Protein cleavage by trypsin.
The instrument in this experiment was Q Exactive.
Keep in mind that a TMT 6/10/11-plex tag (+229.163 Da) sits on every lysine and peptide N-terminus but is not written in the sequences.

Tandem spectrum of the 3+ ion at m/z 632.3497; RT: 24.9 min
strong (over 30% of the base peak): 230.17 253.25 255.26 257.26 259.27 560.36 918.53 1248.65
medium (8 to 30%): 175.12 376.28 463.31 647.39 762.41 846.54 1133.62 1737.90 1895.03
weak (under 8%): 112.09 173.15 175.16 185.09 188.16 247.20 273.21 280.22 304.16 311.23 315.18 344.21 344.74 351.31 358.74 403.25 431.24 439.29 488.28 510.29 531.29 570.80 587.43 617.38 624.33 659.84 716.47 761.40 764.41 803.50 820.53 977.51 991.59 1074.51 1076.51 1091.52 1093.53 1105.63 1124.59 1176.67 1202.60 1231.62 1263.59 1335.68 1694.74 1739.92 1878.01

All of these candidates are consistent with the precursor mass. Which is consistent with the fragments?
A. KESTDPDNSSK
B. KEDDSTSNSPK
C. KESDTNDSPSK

C
The matched b and y ions number 7 for A, 6 for B and 15 for C.

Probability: 0.99
Peaks accounted for:
| m/z | ion |
|---|---|
| 230.17 | cleaved tag |
| 358.74 | b2++ |
| 376.28 | y1 |
| 463.31 | y2 |
| 510.29 | b5++ |
| 560.36 | y3 |
| 587.43 | b1 |
| 647.39 | y4 |
| 659.84 | b8-NH3++ |
| 716.47 | b2 |
| 762.41 | y5 |
| 803.50 | b3 |
| 918.53 | b4 |
| 977.51 | y7 |
| 1105.63 | a6 |
| 1133.62 | b6 |
| 1231.62 | b7-NH3 |
| 1248.65 | b7 |
| 1335.68 | b8 |
| 1895.03 | p |